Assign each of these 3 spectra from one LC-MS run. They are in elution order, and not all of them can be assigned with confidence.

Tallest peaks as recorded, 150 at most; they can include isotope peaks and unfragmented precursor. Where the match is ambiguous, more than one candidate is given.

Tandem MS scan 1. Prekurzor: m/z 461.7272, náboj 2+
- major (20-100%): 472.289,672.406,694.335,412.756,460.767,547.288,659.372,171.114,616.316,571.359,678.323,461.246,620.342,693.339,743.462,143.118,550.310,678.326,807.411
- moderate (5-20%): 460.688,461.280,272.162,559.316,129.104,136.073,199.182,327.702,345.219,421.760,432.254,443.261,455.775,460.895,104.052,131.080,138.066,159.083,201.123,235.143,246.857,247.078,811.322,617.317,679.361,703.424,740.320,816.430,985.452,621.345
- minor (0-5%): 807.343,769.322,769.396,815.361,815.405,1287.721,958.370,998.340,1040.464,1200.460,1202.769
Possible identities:
1. DLC[+57.0215]VKC[+57.0215]K - very weak
Observed mass: 921.440 Da
Ions assigned:
  201.123 a2
  616.316 b5
  617.317 b5 M+1
  694.335 y5
  807.411 y6

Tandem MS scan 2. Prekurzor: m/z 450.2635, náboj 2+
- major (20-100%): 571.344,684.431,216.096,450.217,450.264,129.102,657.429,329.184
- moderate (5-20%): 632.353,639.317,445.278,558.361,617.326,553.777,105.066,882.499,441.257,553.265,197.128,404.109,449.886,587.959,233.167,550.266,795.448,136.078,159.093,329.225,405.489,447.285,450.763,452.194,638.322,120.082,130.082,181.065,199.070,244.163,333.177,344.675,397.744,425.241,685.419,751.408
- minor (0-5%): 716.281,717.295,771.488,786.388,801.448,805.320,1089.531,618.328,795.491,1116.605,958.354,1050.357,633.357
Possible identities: unidentified
Observed mass: 898.512 Da

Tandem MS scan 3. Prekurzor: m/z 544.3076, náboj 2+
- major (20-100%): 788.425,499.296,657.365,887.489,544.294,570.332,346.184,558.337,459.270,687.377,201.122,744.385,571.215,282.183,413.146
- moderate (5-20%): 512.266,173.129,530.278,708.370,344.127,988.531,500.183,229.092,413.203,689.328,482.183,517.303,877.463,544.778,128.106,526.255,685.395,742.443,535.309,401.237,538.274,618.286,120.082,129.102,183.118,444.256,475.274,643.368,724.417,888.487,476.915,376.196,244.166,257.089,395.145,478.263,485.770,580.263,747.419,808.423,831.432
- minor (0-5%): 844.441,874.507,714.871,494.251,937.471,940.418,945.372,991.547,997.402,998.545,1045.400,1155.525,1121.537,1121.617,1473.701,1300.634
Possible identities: unknown
Observed mass: 1086.601 Da

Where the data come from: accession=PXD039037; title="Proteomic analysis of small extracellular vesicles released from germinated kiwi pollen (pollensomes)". Taxonomy: Actinidia chinensis. Extracellular vesicles (pollensomes) were isolated from the medium of kiwi pollen germinated in vitro and profiled by proteomics. The aim was to characterise the vesicle proteome and its markers such as ALIX homolog. Sample conditions: material: extracellular vesicles from pollen; treatment: germinated pollen; medium: germination medium (10% sucrose, boric acid, calcium nitrate). The proteins underwent trypsin digestion. These spectra were measured on TripleTOF 6600.